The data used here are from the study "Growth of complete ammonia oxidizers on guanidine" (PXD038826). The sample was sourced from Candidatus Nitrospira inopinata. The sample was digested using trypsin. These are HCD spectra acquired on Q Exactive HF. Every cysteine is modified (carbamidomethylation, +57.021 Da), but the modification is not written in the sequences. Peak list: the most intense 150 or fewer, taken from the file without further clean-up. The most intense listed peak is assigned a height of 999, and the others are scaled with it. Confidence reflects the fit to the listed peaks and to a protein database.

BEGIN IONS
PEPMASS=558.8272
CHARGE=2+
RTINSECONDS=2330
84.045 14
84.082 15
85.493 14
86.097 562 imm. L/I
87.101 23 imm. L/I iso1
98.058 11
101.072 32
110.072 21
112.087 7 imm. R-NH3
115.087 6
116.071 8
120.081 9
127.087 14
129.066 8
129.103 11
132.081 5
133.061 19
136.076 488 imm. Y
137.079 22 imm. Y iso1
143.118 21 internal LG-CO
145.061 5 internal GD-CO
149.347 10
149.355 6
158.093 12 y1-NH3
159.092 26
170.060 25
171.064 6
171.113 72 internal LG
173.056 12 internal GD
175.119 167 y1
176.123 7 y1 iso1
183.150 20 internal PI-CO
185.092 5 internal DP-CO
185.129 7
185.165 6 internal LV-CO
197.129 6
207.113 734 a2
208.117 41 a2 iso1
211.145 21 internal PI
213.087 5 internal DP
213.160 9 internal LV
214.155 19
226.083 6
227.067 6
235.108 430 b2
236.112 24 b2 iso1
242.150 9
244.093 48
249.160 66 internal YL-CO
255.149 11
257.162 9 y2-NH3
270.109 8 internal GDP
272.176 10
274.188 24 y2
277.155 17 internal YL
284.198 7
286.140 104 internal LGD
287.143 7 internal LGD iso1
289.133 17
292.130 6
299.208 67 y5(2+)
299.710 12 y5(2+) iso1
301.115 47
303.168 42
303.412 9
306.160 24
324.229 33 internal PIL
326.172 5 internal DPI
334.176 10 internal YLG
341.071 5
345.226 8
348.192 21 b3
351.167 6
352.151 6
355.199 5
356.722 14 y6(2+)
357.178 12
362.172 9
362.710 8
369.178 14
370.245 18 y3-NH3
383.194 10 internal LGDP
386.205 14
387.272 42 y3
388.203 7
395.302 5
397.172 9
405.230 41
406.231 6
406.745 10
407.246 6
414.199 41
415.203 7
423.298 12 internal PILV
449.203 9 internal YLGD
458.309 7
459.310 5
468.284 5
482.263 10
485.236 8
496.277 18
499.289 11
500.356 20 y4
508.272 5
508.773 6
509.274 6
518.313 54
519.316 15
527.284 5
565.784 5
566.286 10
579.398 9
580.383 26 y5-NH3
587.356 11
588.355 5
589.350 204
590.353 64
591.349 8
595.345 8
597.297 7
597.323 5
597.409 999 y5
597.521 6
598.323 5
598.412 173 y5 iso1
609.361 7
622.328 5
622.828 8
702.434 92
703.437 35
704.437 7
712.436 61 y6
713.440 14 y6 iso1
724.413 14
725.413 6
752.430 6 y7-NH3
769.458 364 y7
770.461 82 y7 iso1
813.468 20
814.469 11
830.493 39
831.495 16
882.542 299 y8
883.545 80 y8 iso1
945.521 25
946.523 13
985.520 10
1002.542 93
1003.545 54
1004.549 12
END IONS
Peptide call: AYLGDPILVR
Reliability: confident
PTMs: none; Formula: C52H85N13O14; Monoisotopic mass: 1115.6339 Da; Bond coverage: 8 of 9; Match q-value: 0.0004; Stretches of unproven order: A1-Y2